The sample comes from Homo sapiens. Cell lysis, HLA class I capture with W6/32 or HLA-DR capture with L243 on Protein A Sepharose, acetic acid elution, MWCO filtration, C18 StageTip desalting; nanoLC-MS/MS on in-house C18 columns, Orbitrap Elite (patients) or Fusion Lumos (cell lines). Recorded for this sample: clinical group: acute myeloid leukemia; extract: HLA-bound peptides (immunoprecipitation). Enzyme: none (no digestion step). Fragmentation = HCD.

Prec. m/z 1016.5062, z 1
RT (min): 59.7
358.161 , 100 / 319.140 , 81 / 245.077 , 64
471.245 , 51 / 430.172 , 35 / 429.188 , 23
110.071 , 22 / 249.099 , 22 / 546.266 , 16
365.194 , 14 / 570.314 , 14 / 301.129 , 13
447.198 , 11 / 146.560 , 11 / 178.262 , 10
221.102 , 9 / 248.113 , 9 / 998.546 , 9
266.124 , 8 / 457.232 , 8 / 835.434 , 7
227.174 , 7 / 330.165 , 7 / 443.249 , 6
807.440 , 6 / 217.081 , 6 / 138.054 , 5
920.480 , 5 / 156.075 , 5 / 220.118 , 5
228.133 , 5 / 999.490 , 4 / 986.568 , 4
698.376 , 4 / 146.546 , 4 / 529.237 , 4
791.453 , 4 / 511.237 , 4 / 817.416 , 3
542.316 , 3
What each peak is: b_3 = 358.161, y_2 = 319.140, b_2 = 245.077, b_4 = 471.245, y_3-H2O = 429.188, Imm-H = 110.071, y_4 = 546.266, int(VQH) = 365.194, b_5 = 570.314, y_2-H2O = 301.129, y_3 = 447.198, int(QH) = 266.124, b_7 = 835.434, int(LI) = 227.174, a_3 = 330.165, a_4 = 443.249, a_7 = 807.440, a_2 = 217.081, int(VQ) = 228.133, b_6 = 698.376, y_4-NH3 = 529.237, b_7-H2O = 817.416, a_5 = 542.316
Best match: DELIVQHY
Certainty: confident, 99%
Molecular formula: C46H69N11O15; Theoretical neutral mass: 1015.4975 Da; Intensity explained: 76%; Bond coverage: 6 of 7; Protein match: Exocyst complex component 4 (EXOC4, Q96A65); Position in protein: 59-66; Protein's organism: Homo sapiens